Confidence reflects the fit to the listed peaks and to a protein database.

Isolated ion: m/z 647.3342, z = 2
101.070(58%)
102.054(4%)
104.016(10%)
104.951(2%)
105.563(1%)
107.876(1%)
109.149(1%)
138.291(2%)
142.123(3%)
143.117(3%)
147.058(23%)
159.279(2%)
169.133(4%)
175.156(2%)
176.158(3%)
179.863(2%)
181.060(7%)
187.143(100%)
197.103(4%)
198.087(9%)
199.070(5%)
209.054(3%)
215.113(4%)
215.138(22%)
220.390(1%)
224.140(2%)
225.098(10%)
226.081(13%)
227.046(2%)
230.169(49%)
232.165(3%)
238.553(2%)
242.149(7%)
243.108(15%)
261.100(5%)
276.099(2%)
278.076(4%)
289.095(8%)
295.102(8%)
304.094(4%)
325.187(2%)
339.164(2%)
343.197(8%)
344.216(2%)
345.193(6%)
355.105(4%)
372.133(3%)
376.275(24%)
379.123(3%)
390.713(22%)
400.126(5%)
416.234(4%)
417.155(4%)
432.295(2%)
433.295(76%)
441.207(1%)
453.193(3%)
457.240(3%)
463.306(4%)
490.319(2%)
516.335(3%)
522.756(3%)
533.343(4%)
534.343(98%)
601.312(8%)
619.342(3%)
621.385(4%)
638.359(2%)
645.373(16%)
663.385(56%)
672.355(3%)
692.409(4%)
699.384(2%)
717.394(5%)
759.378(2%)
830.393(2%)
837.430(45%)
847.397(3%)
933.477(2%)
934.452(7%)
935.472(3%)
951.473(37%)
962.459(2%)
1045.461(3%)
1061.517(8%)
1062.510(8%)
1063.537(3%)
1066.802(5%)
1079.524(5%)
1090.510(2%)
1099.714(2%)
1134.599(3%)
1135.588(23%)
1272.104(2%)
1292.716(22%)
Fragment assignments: 101.070 immonium Q, 102.054 immonium E, 187.143 a2, 215.113 int QN-CO, 215.138 b2, 230.169 tag ion, 242.149 int LQ, 243.108 int QN, 261.100 int NC[+71.0371]-CO, 276.099 int C[+71.0371]E-CO, 289.095 int NC[+71.0371], 304.094 int C[+71.0371]E, 325.187 b3-H2O, 343.197 b3, 376.275 y1, 417.155 int QNC[+71.0371], 433.295 y2, 457.240 b4, 516.335 y3-H2O, 534.343 y3, 645.373 y4-H2O, 663.385 y4, 837.430 y5, 934.452 y6-NH3, 951.473 y6, 1061.517 y7-H2O, 1062.510 y7-NH3, 1079.524 y7
Ranked matches: {"TLQNC[+71.0371]ETGK[+229.1629]": "99%"}
Modified residues: propionamide on C5 and a TMT 6/10/11-plex tag on K9
Molecular formula: C50[13C]4H93N14[15N]O19S
Calculated monoisotopic mass: 1292.6597 Da
Precursor mass error: -4.6 ppm
Matched intensity: 69%
Protein: ADP-ribose glycohydrolase MACROD1 (Macrod1, Q922B1)
Location: 199-207
Observed mass: 1292.654 Da

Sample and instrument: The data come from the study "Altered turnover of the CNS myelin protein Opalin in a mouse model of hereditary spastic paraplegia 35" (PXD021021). Organism of origin: Mus musculus. Experimental condition: material: brain myelin; mixed conditions: wild type and FA2H knockout at 6, 13 and 17 months. Digest: trypsin. Spectrometer: LTQ Orbitrap Velos. These are deconvoluted peaks, so an ion of higher charge, the precursor included, can appear at its 1+ m/z.